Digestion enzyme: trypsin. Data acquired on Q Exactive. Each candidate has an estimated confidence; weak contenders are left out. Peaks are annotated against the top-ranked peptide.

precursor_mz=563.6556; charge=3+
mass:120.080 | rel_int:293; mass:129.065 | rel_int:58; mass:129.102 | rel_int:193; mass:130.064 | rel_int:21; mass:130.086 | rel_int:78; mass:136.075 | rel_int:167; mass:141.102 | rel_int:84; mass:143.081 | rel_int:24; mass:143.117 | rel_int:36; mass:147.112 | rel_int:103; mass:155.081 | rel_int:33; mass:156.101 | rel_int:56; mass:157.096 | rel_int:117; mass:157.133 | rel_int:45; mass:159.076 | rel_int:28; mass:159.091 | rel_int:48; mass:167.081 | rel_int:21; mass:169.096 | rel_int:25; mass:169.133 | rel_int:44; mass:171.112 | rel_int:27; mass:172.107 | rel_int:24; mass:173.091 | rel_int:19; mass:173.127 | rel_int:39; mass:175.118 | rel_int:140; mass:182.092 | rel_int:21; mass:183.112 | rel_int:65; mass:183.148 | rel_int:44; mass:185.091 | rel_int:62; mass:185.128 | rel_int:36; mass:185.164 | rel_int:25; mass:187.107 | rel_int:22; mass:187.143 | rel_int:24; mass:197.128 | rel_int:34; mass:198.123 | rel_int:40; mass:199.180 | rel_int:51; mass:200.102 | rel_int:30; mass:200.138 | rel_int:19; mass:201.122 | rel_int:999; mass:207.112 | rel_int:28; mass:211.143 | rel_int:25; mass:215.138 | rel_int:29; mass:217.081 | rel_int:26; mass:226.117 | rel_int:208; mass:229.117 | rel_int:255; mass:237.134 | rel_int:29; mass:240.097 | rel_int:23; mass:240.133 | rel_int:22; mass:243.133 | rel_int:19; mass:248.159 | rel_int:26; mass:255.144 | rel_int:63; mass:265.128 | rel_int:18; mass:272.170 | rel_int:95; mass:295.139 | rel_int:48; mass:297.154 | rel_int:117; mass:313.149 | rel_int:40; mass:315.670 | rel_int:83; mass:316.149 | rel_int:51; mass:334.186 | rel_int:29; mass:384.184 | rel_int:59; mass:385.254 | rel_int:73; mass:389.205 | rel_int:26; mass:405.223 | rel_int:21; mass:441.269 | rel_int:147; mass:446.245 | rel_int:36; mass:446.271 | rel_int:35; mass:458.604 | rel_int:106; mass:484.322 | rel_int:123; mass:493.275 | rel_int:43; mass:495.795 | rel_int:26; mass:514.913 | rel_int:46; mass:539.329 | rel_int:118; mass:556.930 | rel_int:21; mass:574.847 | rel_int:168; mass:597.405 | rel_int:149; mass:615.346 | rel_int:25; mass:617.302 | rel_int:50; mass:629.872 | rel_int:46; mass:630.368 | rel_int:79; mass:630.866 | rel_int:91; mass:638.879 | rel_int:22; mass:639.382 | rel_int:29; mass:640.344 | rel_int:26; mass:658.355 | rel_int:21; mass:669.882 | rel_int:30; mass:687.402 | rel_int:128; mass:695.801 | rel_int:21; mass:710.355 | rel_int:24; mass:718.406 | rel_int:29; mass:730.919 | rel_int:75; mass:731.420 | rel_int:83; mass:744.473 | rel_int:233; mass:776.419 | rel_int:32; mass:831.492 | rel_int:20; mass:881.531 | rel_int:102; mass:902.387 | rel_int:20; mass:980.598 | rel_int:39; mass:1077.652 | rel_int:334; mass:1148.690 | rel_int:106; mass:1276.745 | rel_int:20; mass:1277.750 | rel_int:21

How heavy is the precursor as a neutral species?
Applying (m/z − 1.00728) × 3 yields 1687.945 Da.

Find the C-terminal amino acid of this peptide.
Arginine, i.e. R.

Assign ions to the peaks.
175.118 is y_1, 272.170 is y_2, 385.254 is y_3, 484.322 is y_4, 597.405 is y_5, 744.473 is y_6, 881.531 is y_7, 441.269 is y_7++, 980.598 is y_8, 1077.652 is y_9, 539.329 is y_9++, 1148.690 is y_10, 574.847 is y_10++, 1276.745 is y_11, 638.879 is y_11++, 687.402 is y_12++, 458.604 is y_12+++, 730.919 is y_13++, 229.117 is b_2, 316.149 is b_3, 255.144 is y_2-NH3, 630.368 is y_11-NH3++, 201.122 is a_2, 141.102 is internal AP-CO, 157.096 is internal SP-CO, 167.081 is internal SP-H2O, 169.096 is internal AP, 169.133 is internal PV-CO, 172.107 is internal QA-CO, 183.148 is internal IP-CO, 185.091 is internal SP, 197.128 is internal PV, 198.123 is internal PQ-CO, 200.102 is internal QA, 211.143 is internal IP, 226.117 is internal PQ, 237.134 is internal VH, 295.139 is internal SPQ-H2O, 297.154 is internal PQA, 313.149 is internal SPQ, 334.186 is internal PVH, 384.184 is internal SPQA, 405.223 is internal APVH, 493.275 is internal PQAPV, 120.080 is imm. F, 630.866 is y_11-NH3++ isotope, 639.382 is y_11++ isotope, 731.420 is y_13++ isotope, 1277.750 is y_11 isotope

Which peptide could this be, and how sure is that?
- DISPQAPVHFLVIPR: 99%